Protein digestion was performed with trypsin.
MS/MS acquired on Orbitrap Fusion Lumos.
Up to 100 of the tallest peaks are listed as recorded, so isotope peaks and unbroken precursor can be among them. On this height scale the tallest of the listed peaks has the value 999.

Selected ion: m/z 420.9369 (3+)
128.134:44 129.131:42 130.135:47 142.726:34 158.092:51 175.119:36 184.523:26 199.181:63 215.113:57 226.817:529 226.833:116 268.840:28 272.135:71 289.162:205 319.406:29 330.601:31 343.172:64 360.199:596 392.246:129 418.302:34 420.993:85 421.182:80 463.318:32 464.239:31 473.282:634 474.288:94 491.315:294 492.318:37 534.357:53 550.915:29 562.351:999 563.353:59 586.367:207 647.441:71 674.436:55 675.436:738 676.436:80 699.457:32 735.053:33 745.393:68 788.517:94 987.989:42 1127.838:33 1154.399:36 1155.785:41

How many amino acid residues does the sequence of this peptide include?
A total of 10 residues.

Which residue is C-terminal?
Residue: arginine (R).

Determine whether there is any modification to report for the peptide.
Yes, a TMTpro tag on the N-terminus.

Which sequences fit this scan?
[TMTpro]-SVALILAGGR (confidence 99%)

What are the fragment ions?
b3 at 562.351 | b4 at 675.436 | y5 at 473.282 | y4 at 360.199 | b2 at 491.315 | y6 at 586.367 | y3 at 289.162 | b1 at 392.246 | b5 at 788.517 | y5 iso1 at 474.288 | b4 iso1 at 676.436 | y3-NH3 at 272.135 | a4 at 647.441 | y4-NH3 at 343.172 | b3 iso1 at 563.353 | y2-NH3 at 215.113 | a3 at 534.357 | y1-NH3 at 158.092 | reporter at 130.135 | reporter at 128.134 | reporter at 129.131 | b2 iso1 at 492.318 | y1 at 175.119 | a2 at 463.318 | y7 at 699.457

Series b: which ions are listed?
b1, b2, b3, b4 and b5.

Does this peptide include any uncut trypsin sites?
None present.

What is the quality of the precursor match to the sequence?
Theoretical m/z = 420.9368, thus error = +0.2 ppm.

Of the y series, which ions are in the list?
y1, y3, y4, y5, y6 and y7.